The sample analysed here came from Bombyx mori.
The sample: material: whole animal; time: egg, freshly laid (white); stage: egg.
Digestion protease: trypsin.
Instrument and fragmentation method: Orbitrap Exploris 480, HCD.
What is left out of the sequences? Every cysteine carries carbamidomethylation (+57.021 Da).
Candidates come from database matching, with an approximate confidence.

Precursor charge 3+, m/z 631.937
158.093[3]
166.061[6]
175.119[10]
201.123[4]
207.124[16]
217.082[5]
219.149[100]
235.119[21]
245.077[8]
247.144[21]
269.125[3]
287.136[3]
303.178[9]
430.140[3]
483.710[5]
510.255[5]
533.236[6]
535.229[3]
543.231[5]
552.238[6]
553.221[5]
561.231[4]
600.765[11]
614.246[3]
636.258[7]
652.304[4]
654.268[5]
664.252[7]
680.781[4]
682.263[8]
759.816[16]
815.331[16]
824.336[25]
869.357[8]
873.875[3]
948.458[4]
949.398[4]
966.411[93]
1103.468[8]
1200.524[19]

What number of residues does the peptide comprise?
A total of 17 residues.

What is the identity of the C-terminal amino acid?
Arginine (R)

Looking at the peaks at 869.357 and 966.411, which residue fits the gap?
A gap of 97.054 fits proline (P), residue mass 97.053.

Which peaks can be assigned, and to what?
y1 = 175.119 | y3 = 303.178 | y6 = 652.304 | y8 = 869.357 | y9 = 966.411 | y9^2+ = 483.710 | y10 = 1103.468 | y10^2+ = 552.238 | y11 = 1200.524 | y11^2+ = 600.765 | y12^2+ = 680.781 | y14^2+ = 759.816 | y15^2+ = 824.336 | y16^2+ = 873.875 | b2 = 247.144 | y1-NH3 = 158.093 | y10-H2O^2+ = 543.231 | y15-H2O^2+ = 815.331 | a2 = 219.149 | int. PH-CO = 207.124 | int. PH = 235.119

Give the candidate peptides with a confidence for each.
FVEGTCPHPGCGYEGAR (confidence 0.99)